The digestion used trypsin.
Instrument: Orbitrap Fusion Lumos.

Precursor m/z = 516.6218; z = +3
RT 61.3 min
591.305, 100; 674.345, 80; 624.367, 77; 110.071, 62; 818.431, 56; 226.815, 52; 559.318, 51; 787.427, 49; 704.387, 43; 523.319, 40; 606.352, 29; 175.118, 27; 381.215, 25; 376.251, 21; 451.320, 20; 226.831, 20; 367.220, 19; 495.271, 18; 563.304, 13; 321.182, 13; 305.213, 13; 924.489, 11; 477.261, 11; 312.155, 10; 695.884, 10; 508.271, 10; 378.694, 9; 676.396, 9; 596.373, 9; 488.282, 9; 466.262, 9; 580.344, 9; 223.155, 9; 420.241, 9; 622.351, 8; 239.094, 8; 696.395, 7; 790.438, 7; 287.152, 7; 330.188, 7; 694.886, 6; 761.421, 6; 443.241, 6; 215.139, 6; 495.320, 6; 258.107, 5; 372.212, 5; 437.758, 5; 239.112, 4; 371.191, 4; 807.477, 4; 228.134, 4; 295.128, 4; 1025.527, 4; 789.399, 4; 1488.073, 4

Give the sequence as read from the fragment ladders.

A neutral mass of 1546.844 Da follows from the precursor at m/z 516.6218 with charge 3+.

y series from the C-terminal end, starting value H2O + H+ (19.018):
y1 175.118: +156.100 = R
y(n) 488.282: +313.164 = an unread stretch
y(n) 559.318: +71.036 = A
y(n) 674.345: +115.027 = D
y(n) 787.427: +113.082 = L/I
y(n) 924.489: +137.062 = H
y(n) 1025.527: +101.038 = T
Gap from the last y ion to MH+: 522.32 = a gap that may be A + F, after taking off the terminal +304.21 (this step gives no order)

b ladder as read from the N-terminus, with a proton (1.007) as the base:
b1 376.251: +375.244 = A with the terminal +304.21
b2 523.319: +147.068 = F
b3 624.367: +101.048 = T
b4 761.421: +137.054 = H

Sequence with mass gaps: [+304.2071]-AFTHLDA[gap 313.164]R. L stands for leucine or isoleucine, which have the same mass.

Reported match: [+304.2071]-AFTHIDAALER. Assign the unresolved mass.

- ALE: calculated 313.164, observed 313.164
Whole peptide: calculated 1546.843 Da, measured 1546.844.

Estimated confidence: 99%
What each peak is: {"immonium H": 110.071, "y1": 175.118, "int(TH)": 239.112, "int(DAA)": 258.107, "whole tag": 305.213, "int(IDAA)": 371.191, "b4-H2O²⁺": 372.212, "b1": 376.251, "b4²⁺": 381.215, "b5²⁺": 437.758, "y4": 488.282, "b6²⁺": 495.271, "a2": 495.320, "b2": 523.319, "y5": 559.318, "a3": 596.373, "b3-H2O": 606.352, "b3": 624.367, "y6": 674.345, "b4": 761.421, "y7": 787.427, "y8": 924.489, "y9": 1025.527}